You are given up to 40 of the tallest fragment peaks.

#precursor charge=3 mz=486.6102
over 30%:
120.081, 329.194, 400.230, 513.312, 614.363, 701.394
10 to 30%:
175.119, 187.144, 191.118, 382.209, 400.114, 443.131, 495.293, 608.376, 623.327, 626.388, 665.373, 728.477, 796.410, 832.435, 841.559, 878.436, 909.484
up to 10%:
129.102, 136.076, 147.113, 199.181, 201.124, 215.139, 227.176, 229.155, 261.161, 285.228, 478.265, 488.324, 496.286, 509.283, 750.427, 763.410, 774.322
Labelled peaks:
175.119,y_1+
187.144,int. TI-CO
199.181,int. LL-CO
201.124,int. LS
215.139,int. TI
227.176,int. LL
329.194,y_3+
382.209,b_4-H2O+
400.230,y_4+
495.293,b_5-H2O+
608.376,b_6-H2O+
614.363,y_6+
626.388,b_6+
701.394,y_7+
832.435,y_8+
Top hit: QALSLLMSTIAGPR (confidence 0.99)
PTMs: none
Calculated mass: 1456.8072 Da
Mass error: +1.1 ppm
Intensity explained: 53%
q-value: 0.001
Observed mass: 1456.809 Da
Order taken from the database: Q1-L6, T9-I10, G12-P13

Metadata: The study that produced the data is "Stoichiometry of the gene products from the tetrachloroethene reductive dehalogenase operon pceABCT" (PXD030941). Protease: trypsin. Acquisition instrument: Orbitrap Exploris 480.